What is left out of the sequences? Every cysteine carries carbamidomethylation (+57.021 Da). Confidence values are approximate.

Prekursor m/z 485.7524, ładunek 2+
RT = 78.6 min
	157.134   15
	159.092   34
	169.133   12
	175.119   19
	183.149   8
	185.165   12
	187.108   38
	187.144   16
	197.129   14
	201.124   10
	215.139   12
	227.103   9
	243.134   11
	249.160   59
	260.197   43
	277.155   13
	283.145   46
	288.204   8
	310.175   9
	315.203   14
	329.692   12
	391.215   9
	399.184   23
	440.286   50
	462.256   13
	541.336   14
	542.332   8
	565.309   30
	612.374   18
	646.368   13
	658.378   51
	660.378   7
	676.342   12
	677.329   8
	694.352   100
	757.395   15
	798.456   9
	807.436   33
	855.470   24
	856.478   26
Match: YLENYLR (0.99)
Modified residues: none
Elemental formula: C45H67N11O13
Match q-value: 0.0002
Species: Aquifex aeolicus
Measured neutral mass: 969.490 Da
Order not fixed by the main ion series: N4-Y5
Annotated peaks: 175.119: y1; 288.204: y2; 565.309: y4; 694.352: y5; 807.436: y6; 277.155: b2; 676.342: y5-H2O; 677.329: y5-NH3; 249.160: a2
Probably co-isolated: IGWATPPVK (2+, m/z 484.78): 440.286: y4; 541.336: y5; 612.374: y6; 798.456: y7; 855.470: y8

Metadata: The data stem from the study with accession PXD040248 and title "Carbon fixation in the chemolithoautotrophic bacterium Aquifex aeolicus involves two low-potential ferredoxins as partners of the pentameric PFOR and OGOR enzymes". This sample is of Aquifex aeolicus origin. Enzyme: trypsin. The peptide ions were fragmented by HCD; the mass spectrometer was Q Exactive.